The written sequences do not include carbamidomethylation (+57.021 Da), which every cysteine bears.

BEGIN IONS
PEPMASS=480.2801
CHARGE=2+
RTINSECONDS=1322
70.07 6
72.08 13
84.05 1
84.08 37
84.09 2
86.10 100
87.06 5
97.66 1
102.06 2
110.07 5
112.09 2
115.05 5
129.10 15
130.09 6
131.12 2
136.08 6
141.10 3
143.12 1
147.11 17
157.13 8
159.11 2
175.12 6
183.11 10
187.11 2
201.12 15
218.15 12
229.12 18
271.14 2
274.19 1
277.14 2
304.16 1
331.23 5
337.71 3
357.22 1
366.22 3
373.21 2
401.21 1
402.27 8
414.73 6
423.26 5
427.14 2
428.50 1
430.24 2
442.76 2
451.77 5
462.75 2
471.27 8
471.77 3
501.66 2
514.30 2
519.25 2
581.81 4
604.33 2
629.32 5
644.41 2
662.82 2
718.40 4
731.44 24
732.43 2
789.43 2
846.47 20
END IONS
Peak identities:
147.11: y1 +K
218.15: y2 +A
331.23: y3 +I
402.27: y4 +A
644.41: y5 +K(gg)
731.44: y6 +S
366.22: y6(2+)
846.47: y7 +D
229.12: b2 +LD
629.32: b5 +SK(gg)A
129.10: y1-18
130.09: y1-17
357.22: y6-18(2+)
414.73: y7-18(2+)
201.12: a2
471.27: precursor-18(2+)
471.77: precursor-17(2+)
401.21: int(SK(gg)A)
514.30: int(SK(gg)AI)
84.08: K-17 immonium
86.10: L/I immonium
Ranked matches:
  LDSK(gg)AIAK: 99%
Mods: a diglycine remnant of ubiquitin on K4; Formula: C41H74N12O14; Theoretical neutral mass: 958.5447 Da; Precursor error: +0.9 ppm; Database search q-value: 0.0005

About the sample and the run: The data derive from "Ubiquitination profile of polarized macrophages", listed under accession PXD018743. organism=Mus musculus. Conditions of this sample: material: macrophages; treatment: lipopolysaccharide; extract: K-ε-GG ubiquitin remnant peptide enrichment. Proteolysis was carried out with trypsin. Mass spectrometer: Q Exactive. Fragmentation method: HCD.